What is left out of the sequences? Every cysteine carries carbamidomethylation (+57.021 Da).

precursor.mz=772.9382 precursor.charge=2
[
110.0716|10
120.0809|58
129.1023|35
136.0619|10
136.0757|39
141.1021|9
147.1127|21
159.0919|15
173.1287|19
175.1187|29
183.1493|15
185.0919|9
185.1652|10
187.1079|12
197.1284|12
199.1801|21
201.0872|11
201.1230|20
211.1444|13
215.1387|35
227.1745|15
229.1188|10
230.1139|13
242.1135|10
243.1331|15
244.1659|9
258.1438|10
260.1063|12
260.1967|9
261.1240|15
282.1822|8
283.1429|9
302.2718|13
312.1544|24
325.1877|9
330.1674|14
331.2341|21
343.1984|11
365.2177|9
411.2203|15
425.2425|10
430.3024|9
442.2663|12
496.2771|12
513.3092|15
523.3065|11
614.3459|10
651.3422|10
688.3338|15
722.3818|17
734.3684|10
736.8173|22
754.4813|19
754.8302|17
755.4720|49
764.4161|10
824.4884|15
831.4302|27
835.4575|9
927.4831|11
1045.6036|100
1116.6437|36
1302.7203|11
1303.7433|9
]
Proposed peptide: ELSVAPLLAEAIYR
Certainty: very strong, 99%
Chemical formula: C71H117N17O21
Calculated monoisotopic mass: 1543.8610 Da
Matched intensity: 35%
Stretches of unproven order: E1-L2, P6-L7, E10-Y13
Annotation:
136.08: imm Y
175.12: y1
215.14: a2
243.13: b2
258.14: internal SVA
282.18: internal APL
312.15: b3-H2O
330.17: b3
411.22: b4-H2O
523.31: y9^2
651.34: y5
722.38: y6
764.42: parent-NH3^2
835.46: y7
1045.60: y9
1116.64: y10
1302.72: y12

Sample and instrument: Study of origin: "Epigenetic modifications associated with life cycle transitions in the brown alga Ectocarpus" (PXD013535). Species sampled: Ectocarpus siliculosus. The sample: strain: Ec32; material: histones from isolated nuclei; extract: acid-extracted histones, SDS-PAGE gel band, protease digest. The enzyme used for digestion was trypsin. Instrument: Q Exactive HF-X (fragmentation by HCD).